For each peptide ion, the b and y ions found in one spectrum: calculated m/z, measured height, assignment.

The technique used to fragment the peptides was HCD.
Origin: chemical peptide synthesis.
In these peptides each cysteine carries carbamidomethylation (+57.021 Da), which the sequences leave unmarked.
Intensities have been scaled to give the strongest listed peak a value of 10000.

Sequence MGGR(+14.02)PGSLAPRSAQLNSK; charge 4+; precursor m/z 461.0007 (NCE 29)
570.652/10000 "y17^3", 551.645/600 "y16^3", 234.145/400 "y2", 500.780/300 "y9^2", 713.394/300 "y14^2", 147.113/200 "y1", 536.299/200 "y10^2", 348.188/100 "y3", 589.330/100 "y5"

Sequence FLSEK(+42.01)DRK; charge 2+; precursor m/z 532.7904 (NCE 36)
804.421/10000 "y6", 402.714/1600 "y6^2", 588.346/1500 "y4", 303.214/1400 "y2", 717.389/1300 "y5", 917.505/1200 "y7", 261.160/1100 "b2", 459.256/800 "y7^2", 418.241/400 "y3", 348.192/200 "b3"
359.198/200 "y5^2", 147.113/100 "y1", 294.677/100 "y4^2"

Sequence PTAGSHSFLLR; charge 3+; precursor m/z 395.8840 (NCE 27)
544.796/10000 "y10^2", 635.388/7598 "y5", 494.272/6299 "y9^2", 458.754/3601 "y8^2", 548.355/3601 "y4", 386.727/2700 "y6^2", 401.287/1899 "y3", 916.500/1899 "y8", 175.119/1801 "y1", 276.132/1700 "b6^2"
772.446/1500 "y6", 199.108/1300 "b2", 430.243/1000 "y7^2", 319.648/900 "b7^2", 288.203/800 "y2", 859.478/600 "y7", 414.198/400 "b5", 393.182/300 "b8^2", 551.257/300 "b6"

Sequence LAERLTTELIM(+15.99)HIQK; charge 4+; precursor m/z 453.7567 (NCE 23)
566.978/10000 "y14^3", 543.299/6099 "y13^3", 185.128/1000 "b2", 449.763/800 "y7^2", 564.808/800 "y9^2", 672.350/600 "y5", 147.113/500 "y1", 500.285/400 "y12^3", 514.293/400 "b9^2", 525.314/400 "y4"
785.434/400 "y6", 914.494/400 "b8", 393.221/300 "y6^2", 457.751/300 "b8^2", 448.251/200 "y11^3", 684.404/200 "b6", 275.171/100 "y2", 615.332/100 "y10^2"

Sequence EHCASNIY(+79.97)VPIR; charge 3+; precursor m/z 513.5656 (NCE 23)
727.354/10000 "y5", 385.256/7798 "y3", 484.324/4800 "y4", 699.252/4800 "b6", 420.723/2000 "y6^2", 812.336/2000 "b7", 528.186/1100 "b8^2", 193.132/900 "y3^2", 242.666/800 "y4^2", 840.438/800 "y6"
1055.365/800 "b8", 175.119/600 "y1", 498.177/600 "b4", 585.209/600 "b5", 350.129/400 "b6^2", 406.671/400 "b7^2", 267.109/200 "b2", 427.139/200 "b3", 288.203/100 "y2", 954.481/100 "y7"
1154.434/100 "b9"

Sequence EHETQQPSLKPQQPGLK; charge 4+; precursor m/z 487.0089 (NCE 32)
596.856/10000 "y11^2", 767.441/6665 "y7", 414.271/3333 "y4", 548.330/2463 "y10^2", 267.109/2174 "b2", 398.240/2174 "y11^3", 625.258/2174 "b5", 147.113/1884 "y1", 396.151/1884 "b3", 497.199/1594 "b4"
448.272/1305 "y8^2", 313.132/1160 "b5^2", 895.536/724 "y8", 384.224/580 "y7^2", 504.814/580 "y9^2", 260.197/435 "y2", 317.218/435 "y3", 775.438/435 "y14^2", 159.113/290 "y3^2", 207.639/290 "y4^2"
377.162/290 "b6^2", 542.330/290 "y5", 670.388/290 "y6", 753.316/290 "b6", 1095.652/290 "y10", 560.309/145 "y15^3", 600.308/145 "b16^3", 1008.620/145 "y9"

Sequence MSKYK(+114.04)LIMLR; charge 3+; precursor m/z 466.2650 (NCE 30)
633.374/10000 "y9^2", 419.243/6099 "y3", 532.328/5000 "y4", 645.412/4199 "y5", 1050.613/2500 "y7", 589.858/2300 "y8^2", 887.549/1600 "y6", 175.119/1400 "y1", 288.203/1200 "y2", 525.810/1100 "y7^2"
865.460/600 "b6", 752.376/500 "b5", 219.080/400 "b2", 510.238/300 "b4", 266.667/200 "y4^2", 347.175/200 "b3", 376.692/200 "b5^2", 433.234/200 "b6^2", 444.278/200 "y6^2", 978.544/200 "b7"

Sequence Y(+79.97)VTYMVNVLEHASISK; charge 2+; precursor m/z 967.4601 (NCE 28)
796.411/10000 "y14^2", 1097.595/8398 "y10", 1196.663/6201 "y11", 1327.704/5400 "y12", 444.153/4500 "b3", 884.484/4199 "y8", 642.357/3301 "y6", 745.887/3301 "y13^2", 234.145/3101 "y2", 738.257/2600 "b5"
343.105/2300 "b2", 983.552/2300 "y9", 664.356/1300 "y12^2", 434.261/1100 "y4", 607.216/1100 "b4", 837.325/900 "b6", 1050.437/900 "b8", 1591.815/900 "y14", 1700.775/900 "b14", 771.400/800 "y7"
845.945/800 "y15^2", 147.113/700 "y1"

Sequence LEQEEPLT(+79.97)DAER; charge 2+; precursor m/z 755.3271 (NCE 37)
375.199/10000 "y3", 243.134/5601 "b2", 175.119/4399 "y1", 490.226/3899 "y4", 881.376/3899 "y7", 371.193/3301 "b3", 441.192/2100 "y7^2", 500.235/1400 "b4", 304.162/1000 "y2", 629.278/300 "b5"
671.240/300 "y5", 1010.419/200 "y8"

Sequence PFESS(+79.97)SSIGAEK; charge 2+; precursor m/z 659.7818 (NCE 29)
245.128/10000 "b2", 147.113/7300 "y1", 374.171/6001 "b3", 404.214/5400 "y4", 945.392/4700 "y9", 1221.504/3401 "y11", 604.330/3201 "y6", 1074.435/3201 "y10", 461.203/2600 "b4", 276.155/1200 "y2"
347.193/1200 "y3"

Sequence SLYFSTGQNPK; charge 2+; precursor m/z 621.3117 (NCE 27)
731.368/10000 "y7", 878.437/8999 "y8", 1041.500/5698 "y9", 201.123/3701 "b2", 364.187/3701 "b3", 644.336/2700 "y6", 543.289/2000 "y5", 244.166/1200 "y2", 521.254/1000 "y9^2", 358.208/600 "y3"
147.113/500 "y1", 439.722/200 "y8^2", 486.267/200 "y4", 511.255/200 "b4", 598.287/200 "b5"

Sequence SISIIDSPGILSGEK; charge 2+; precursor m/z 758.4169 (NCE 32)
1115.594/10000 "y11", 1002.510/5898 "y10", 201.123/5400 "b2", 800.451/5000 "y8", 288.155/4800 "b3", 887.483/4500 "y9", 533.293/2200 "y5", 420.209/2000 "y4", 1315.710/1700 "y13", 401.239/900 "b4"
1228.678/600 "y12", 333.177/500 "y3", 703.398/500 "y7", 147.113/300 "y1", 646.377/300 "y6", 514.324/200 "b5", 400.729/100 "y8^2", 870.457/100 "b9"

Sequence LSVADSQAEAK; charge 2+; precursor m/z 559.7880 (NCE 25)
819.384/10000 "y8", 748.347/5698 "y7", 918.453/5200 "y9", 201.123/3701 "b2", 459.730/3601 "y9^2", 1005.485/3000 "y10", 633.320/1899 "y6", 300.192/1200 "b3", 371.229/1000 "b4", 218.150/800 "y2"
503.246/700 "y10^2", 418.230/500 "y4", 486.256/400 "b5", 546.288/400 "y5", 147.113/300 "y1", 347.193/300 "y3", 901.426/200 "b9", 410.196/100 "y8^2", 772.384/100 "b8"

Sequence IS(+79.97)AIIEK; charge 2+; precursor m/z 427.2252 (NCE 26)
740.359/10000 "y6", 389.239/8101 "y3", 573.361/6401 "y5", 276.155/5601 "y2", 147.113/4399 "y1", 502.324/2900 "y4", 281.090/2500 "b2", 465.211/1700 "b4", 352.127/1200 "b3", 251.665/400 "y4^2"
578.295/300 "b5"